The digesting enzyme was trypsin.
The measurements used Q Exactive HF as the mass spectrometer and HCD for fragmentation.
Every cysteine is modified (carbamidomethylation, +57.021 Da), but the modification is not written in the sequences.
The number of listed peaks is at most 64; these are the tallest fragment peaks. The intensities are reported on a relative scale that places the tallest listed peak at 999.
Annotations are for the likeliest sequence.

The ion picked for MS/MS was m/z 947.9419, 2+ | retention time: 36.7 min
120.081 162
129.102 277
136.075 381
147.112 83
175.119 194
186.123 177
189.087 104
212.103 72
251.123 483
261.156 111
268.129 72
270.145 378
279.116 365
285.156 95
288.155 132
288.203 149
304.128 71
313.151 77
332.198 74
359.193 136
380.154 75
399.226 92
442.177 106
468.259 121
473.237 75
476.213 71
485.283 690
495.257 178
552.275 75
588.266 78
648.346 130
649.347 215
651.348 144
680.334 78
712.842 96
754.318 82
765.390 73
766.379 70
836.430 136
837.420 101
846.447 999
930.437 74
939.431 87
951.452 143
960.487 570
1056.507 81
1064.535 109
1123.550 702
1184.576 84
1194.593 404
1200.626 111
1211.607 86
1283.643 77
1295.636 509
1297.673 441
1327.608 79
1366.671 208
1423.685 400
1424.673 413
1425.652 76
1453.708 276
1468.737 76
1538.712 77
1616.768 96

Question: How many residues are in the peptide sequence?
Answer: It contains 16 residues.

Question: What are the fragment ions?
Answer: 175.119 is y1 +R, 485.283 is y4 +PNV, 648.346 is y5 +Y, 846.447 is y7 +PT, 960.487 is y8 +N, 1123.550 is y9 +Y, 1194.593 is y10 +A, 1295.636 is y11 +T, 1366.671 is y12 +A, 1453.708 is y13 +S, 1616.768 is y14 +Y, 279.116 is b2 +MF, 442.177 is b3 +Y, 468.259 is y4-NH3, 754.318 is b7-H2O, 251.123 is a2, 939.431 is precursor-NH3^2+, 212.103 is int(NP), 313.151 is int(NPT), 476.213 is int(YNPT), 120.081 is imm. F, 136.075 is imm. Y

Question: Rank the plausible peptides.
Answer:
  MFYSATAYNPTYPNVR | confident